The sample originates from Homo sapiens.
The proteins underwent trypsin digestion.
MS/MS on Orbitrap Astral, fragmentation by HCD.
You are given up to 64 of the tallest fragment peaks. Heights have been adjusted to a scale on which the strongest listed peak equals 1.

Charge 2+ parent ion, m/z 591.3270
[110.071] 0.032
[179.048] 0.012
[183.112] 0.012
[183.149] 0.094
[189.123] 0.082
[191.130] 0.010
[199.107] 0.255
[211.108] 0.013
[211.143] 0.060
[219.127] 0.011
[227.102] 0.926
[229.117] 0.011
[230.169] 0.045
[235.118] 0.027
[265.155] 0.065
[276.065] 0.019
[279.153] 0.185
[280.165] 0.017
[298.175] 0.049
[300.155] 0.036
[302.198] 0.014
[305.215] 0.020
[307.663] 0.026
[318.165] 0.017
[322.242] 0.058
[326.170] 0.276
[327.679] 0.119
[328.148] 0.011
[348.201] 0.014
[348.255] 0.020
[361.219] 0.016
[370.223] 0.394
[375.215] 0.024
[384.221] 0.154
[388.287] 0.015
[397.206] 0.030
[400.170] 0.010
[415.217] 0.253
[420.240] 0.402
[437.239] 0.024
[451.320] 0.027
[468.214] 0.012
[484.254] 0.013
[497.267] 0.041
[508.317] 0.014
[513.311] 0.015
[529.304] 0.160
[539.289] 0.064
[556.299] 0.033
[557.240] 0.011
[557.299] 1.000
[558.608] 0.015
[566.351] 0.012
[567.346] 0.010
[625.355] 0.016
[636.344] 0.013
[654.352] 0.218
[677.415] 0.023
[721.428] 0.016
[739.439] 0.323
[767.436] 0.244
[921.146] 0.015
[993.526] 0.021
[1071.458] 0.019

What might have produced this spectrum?
[+304.2071]-DHPLPEVA (prob. 99%)

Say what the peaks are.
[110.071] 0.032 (imm(H))
[179.048] 0.012 (?)
[183.112] 0.012 (?)
[183.149] 0.094 (PL-CO internal)
[189.123] 0.082 (y2)
[191.130] 0.010 (?)
[199.107] 0.255 (PE-CO internal)
[211.108] 0.013 (EV-H2O internal)
[211.143] 0.060 (PL internal)
[219.127] 0.011 (?)
[227.102] 0.926 (PE internal)
[229.117] 0.011 (EV internal)
[230.169] 0.045 (?)
[235.118] 0.027 (HP internal)
[265.155] 0.065 (?)
[276.065] 0.019 (?)
[279.153] 0.185 (?)
[280.165] 0.017 (?)
[298.175] 0.049 (?)
[300.155] 0.036 (y3-H2O)
[302.198] 0.014 (?)
[305.215] 0.020 (whole tag)
[307.663] 0.026 (?)
[318.165] 0.017 (y3)
[322.242] 0.058 (?)
[326.170] 0.276 (PEV internal)
[327.679] 0.119 (?)
[328.148] 0.011 (?)
[348.201] 0.014 (HPL internal)
[348.255] 0.020 (?)
[361.219] 0.016 (?)
[370.223] 0.394 (?)
[375.215] 0.024 (b4-H2O 2+)
[384.221] 0.154 (b4 2+)
[388.287] 0.015 (?)
[397.206] 0.030 (y4-H2O)
[400.170] 0.010 (?)
[415.217] 0.253 (y4)
[420.240] 0.402 (b1)
[437.239] 0.024 (PLPE internal)
[451.320] 0.027 (?)
[468.214] 0.012 (?)
[484.254] 0.013 (?)
[497.267] 0.041 (b6 2+)
[508.317] 0.014 (?)
[513.311] 0.015 (?)
[529.304] 0.160 (a2)
[539.289] 0.064 (b2-H2O)
[556.299] 0.033 (?)
[557.240] 0.011 (?)
[557.299] 1.000 (b2)
[558.608] 0.015 (?)
[566.351] 0.012 (?)
[567.346] 0.010 (?)
[625.355] 0.016 (y6)
[636.344] 0.013 (b3-H2O)
[654.352] 0.218 (b3)
[677.415] 0.023 (?)
[721.428] 0.016 (?)
[739.439] 0.323 (a4)
[767.436] 0.244 (b4)
[921.146] 0.015 (?)
[993.526] 0.021 (b6)
[1071.458] 0.019 (?)

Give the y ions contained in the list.
y2, y3, y4 and y6.

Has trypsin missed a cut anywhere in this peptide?
None present.

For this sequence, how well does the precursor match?
m/z (calc) = 591.3279; error = -1.5 ppm.